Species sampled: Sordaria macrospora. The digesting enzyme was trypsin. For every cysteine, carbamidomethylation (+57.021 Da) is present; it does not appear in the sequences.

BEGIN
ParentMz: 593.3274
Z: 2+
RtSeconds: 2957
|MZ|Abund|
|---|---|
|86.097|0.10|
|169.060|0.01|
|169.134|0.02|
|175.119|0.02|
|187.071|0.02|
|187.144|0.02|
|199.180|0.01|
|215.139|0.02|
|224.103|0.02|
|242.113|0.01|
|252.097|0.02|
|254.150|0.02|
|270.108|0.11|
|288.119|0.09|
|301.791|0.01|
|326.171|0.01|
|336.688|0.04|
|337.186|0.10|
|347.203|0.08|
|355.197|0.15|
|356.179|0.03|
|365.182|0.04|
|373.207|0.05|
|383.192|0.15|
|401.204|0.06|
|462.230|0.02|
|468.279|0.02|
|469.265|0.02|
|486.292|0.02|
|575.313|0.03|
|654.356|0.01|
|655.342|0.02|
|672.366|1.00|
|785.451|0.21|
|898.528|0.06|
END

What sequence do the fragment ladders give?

In neutral form, the 2+ precursor at m/z 593.3274 has a mass of 1184.640 Da.

y ions, from the C-terminus, starting at water plus a proton (19.018):
y1 175.119: +156.101 = R
y3 347.203: +172.084 = a gap that could be A + T
y4 462.230: +115.027 = D
y5 575.313: +113.083 = L/I
y6 672.366: +97.053 = P
y7 785.451: +113.085 = L/I
y8 898.528: +113.077 = L/I
MH+ minus the last y ion: 287.12 = a gap that could be T + W

b fragments, read from the N-terminus, starting with one proton (1.007):
b ion 187.071: +186.064 = a gap that could be W, or A + D, or E + G
b ion 288.119: +101.048 = T
b ion 401.204: +113.085 = L/I

Reading, N- to C-terminus: {186.064}TLLPLD{172.084}R (unresolved stretches are given as masses). L is written for L/I.

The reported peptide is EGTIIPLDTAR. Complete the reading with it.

EG weighs 186.064, for the gap of 186.064.
TA weighs 172.085, for the gap of 172.084.
Peptide mass: 1184.640 Da (calculated).

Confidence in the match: 0.99
Peak assignments:
mz,ion
175.119,y1
347.203,y3
462.230,y4
575.313,y5
672.366,y6
336.688,y6²⁺
785.451,y7
898.528,y8
187.071,b2
288.119,b3
401.204,b4
654.356,y6-H2O
655.342,y6-NH3
169.060,b2-H2O
270.108,b3-H2O
383.192,b4-H2O
373.207,a4
187.144,internal TI-CO
215.139,internal TI
326.171,internal PLD
86.097,imm(L/I)